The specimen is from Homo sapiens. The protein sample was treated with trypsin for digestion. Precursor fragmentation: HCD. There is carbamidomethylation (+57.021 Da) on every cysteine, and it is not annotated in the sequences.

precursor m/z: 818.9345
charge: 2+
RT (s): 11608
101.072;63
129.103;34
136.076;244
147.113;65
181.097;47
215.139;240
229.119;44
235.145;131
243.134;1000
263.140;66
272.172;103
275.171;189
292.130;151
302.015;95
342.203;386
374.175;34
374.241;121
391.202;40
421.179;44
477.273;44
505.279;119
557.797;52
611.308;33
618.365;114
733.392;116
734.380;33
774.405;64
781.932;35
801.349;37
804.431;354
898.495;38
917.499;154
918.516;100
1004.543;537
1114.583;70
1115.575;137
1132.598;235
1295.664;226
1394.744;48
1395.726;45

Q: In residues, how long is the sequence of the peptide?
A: It has 15 residues.

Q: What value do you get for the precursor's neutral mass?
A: 1635.854 Da, i.e. (m/z − 1.00728) × 2.

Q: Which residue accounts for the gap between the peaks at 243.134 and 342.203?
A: The gap is 99.069, which matches valine (V), residue mass 99.068.

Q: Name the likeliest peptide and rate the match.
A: LEVYQSIADLMVGAK - 0.99

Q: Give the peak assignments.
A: y1+ (147.113); y3+ (275.171); y4+ (374.241); y5+ (505.279); y6+ (618.365); y7+ (733.392); y8+ (804.431); y10+ (1004.543); y12+ (1295.664); y13+ (1394.744); b2+ (243.134); b3+ (342.203); b10+ (1132.598); y1-H2O+ (129.103); y11-H2O++ (557.797); b10-H2O+ (1114.583); b10-NH3+ (1115.575); a2+ (215.139); int EV (229.119); int VY-CO (235.145); int VY (263.140); int YQ (292.130); imm. Q (101.072); imm. Y (136.076)

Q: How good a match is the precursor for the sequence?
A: Computed m/z 818.9344, giving +0.2 ppm error.

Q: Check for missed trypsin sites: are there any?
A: It has none.